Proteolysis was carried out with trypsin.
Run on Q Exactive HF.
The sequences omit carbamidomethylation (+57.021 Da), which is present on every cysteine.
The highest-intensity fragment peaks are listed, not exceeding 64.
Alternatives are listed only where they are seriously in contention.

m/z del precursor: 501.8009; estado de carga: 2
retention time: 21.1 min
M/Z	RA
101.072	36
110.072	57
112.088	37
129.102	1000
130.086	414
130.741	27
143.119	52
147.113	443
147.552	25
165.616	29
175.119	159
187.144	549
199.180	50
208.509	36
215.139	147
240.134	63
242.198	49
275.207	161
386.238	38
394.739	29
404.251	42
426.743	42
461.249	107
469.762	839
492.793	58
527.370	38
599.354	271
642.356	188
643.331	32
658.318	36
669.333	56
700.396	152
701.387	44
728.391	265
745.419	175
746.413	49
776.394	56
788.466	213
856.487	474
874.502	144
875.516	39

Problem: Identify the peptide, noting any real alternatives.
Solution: TLLRDEKK (high)

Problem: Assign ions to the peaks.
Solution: y(1)-H2O = 129.102, a(2) = 187.144, b(7) = 856.487, y(1) = 147.113, y(1)-NH3 = 130.086, b(5) = 599.354, b(6) = 728.391, y(6) = 788.466, y(2) = 275.207, a(6) = 700.396, b(2) = 215.139, precursor-H2O++ = 492.793, y(3) = 404.251, y(3)-H2O = 386.238, immonium R-NH3 = 112.088, y(6)++ = 394.739

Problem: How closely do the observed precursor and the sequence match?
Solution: The error is +0.3 ppm, given a calculated m/z of 501.8007.